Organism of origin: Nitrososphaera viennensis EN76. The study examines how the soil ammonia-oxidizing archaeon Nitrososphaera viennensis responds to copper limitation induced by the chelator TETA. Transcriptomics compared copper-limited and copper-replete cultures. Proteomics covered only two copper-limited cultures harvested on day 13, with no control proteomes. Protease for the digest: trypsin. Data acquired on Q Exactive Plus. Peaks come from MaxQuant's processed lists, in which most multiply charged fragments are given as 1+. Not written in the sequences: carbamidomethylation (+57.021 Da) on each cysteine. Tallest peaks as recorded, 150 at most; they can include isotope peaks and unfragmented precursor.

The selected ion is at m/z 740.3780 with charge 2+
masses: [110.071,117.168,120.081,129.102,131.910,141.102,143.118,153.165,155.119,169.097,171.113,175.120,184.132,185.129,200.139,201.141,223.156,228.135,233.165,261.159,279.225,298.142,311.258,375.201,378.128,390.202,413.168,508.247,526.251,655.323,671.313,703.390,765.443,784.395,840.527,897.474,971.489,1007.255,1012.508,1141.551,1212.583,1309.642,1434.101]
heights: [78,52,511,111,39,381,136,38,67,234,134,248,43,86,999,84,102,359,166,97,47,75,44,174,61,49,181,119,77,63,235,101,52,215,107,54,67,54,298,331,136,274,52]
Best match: AVPAEDLLYFADR (confidence 0.99)
Modifications: none
Calculated monoisotopic mass: 1478.7405 Da
Mass error: +0.6 ppm
Cleavages seen: 9 of 12
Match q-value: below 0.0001
Source protein: glutamate racemase (NVIE_018800, A0A060HRI0)
Species: Nitrososphaera viennensis
Order not fixed by the main ion series: A1-V2, F10-D12
Matched peaks: F immonium 120.081, internal-PA-CO 141.102, a2 143.118, internal-PA 169.097, b2 171.113, y1 175.120, internal-PAED 413.168, y4 508.247, internal-PAEDL 526.251, y11^2+ 655.323, y5 671.313, y6 784.395, y7 897.474, y8 1012.508, y9 1141.551, y10 1212.583, y11 1309.642